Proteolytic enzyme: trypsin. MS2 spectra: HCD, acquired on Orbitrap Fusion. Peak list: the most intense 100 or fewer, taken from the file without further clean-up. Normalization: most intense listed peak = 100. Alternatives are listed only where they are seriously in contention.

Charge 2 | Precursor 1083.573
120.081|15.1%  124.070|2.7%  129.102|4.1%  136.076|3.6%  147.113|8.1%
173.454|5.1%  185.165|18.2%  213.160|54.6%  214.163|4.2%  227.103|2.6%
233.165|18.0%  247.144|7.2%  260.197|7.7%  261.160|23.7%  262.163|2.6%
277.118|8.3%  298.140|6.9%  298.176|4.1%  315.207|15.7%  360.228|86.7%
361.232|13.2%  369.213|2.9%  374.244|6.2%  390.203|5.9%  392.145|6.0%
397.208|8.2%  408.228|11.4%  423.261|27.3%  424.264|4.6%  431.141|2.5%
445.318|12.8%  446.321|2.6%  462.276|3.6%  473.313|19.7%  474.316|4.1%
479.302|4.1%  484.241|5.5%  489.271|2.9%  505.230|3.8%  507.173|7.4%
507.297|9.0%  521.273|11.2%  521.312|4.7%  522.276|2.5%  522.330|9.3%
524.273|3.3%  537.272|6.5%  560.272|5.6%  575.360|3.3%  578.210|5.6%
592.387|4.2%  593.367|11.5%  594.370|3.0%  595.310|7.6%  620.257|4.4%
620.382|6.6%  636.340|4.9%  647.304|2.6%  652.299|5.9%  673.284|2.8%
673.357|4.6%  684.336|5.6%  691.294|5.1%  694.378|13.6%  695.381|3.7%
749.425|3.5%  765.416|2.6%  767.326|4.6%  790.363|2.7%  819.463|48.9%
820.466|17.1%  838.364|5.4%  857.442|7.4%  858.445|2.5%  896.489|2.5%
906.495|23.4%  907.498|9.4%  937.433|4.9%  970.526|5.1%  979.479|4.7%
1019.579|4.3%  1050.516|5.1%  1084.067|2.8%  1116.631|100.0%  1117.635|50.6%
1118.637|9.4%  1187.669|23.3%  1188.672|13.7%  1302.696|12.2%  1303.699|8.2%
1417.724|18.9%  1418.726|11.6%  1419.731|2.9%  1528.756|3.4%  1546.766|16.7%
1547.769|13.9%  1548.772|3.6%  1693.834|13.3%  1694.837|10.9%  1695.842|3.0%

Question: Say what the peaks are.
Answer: 147.11 y1, 260.20 y2, 423.26 y3, 522.33 y4, 593.37 y5, 819.46 y7, 906.50 y8, 1019.58 y9, 1116.63 y10, 1187.67 y11, 1302.70 y12, 1417.72 y13, 1546.77 y14, 1693.83 y15, 213.16 b2, 360.23 b3, 473.31 b4, 620.38 b5, 749.43 b6, 979.48 b8, 1050.52 b9, 129.10 y1-H2O, 1528.76 y14-H2O, 185.17 a2, 445.32 a4, 592.39 a5, 227.10 int. PE, 233.17 int. FL-CO, 247.14 int. VF, 261.16 int. FL, 277.12 int. FE, 298.14 int. PEA, 298.18 int. PLS, 369.21 int. APLS, 390.20 int. LFE, 392.15 int. FED, 397.21 int. DAPL, 408.23 int. FLF, 431.14 int. EDDA, 505.23 int. LFED, 507.17 int. FEDD, 507.30 int. VFLF, 524.27 int. PLSPE, 537.27 int. FLFE, 560.27 int. PEAVY, 595.31 int. PLSPEA, 673.36 int. PEAVYL, 120.08 immonium F, 136.08 immonium Y, 214.16 b2 iso1, 262.16 int. FL iso1, 361.23 b3 iso1, 424.26 y3 iso1, 446.32 a4 iso1, 474.32 b4 iso1, 594.37 y5 iso1, 820.47 y7 iso1, 907.50 y8 iso1, 1117.64 y10 iso1, 1118.64 y10 iso2, 1188.67 y11 iso1, 1303.70 y12 iso1, 1418.73 y13 iso1, 1419.73 y13 iso2, 1547.77 y14 iso1, 1548.77 y14 iso2, 1694.84 y15 iso1, 1695.84 y15 iso2

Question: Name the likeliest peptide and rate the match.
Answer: IVFLFEDDAPLSPEAVYLK
Confidence: almost certain, 99%

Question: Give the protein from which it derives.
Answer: 2,3,4,5-tetrahydropyridine-2,6-dicarboxylate N-succinyltransferase (dapD, A0AA86E3B5, Sulfurospirillum multivorans), residues 136 to 154.